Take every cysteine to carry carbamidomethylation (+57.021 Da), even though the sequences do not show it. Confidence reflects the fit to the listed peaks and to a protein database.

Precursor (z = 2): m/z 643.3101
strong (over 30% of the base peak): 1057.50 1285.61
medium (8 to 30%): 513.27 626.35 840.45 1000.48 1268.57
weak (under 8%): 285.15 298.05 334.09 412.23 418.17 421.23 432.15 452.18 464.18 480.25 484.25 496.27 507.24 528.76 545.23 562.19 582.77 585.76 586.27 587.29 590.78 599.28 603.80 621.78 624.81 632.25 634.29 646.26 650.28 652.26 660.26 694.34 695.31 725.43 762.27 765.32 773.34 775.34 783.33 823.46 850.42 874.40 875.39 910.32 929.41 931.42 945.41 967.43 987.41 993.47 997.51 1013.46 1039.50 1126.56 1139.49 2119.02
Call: DLGCDVLTHQK
Assignment confidence: high, 99%
Elemental formula: C53H88N16O19S
Calculated monoisotopic mass: 1284.6132 Da
Mass error: -5.9 ppm
Matched intensity: 67%
Backbone bonds with an ion: 8 of 10
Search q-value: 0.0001
Organism: Periconia digitata
Neutral mass: 1284.606 Da
Stretches of unproven order: D1-L2, H9-Q10
Peak annotations: y3+ 412.23, LTHQ internal 480.25, y4+ 513.27, y5+ 626.35, b6+ 660.26, y6+ 725.43, b7+ 773.34, y7+ 840.45, b8+ 874.40, y8+ 1000.48, y9-H2O+ 1039.50, y9+ 1057.50, b10+ 1139.49, parent+ 1285.61

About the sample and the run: Organism(s): Periconia digitata. Mycelium ground in liquid nitrogen, sequential Tris/NaCl/urea/guanidine extraction, reduction, alkylation, trypsin digestion, C18 cleanup; nanoUHPLC timsTOF Pro PASEF DDA, Aurora C18 column, 57 min gradient. The sample: strain: Y3 (CNCM I-4278); material: mycelium. The protein sample was treated with trypsin for digestion. The instrument in this experiment was timsTOF Pro.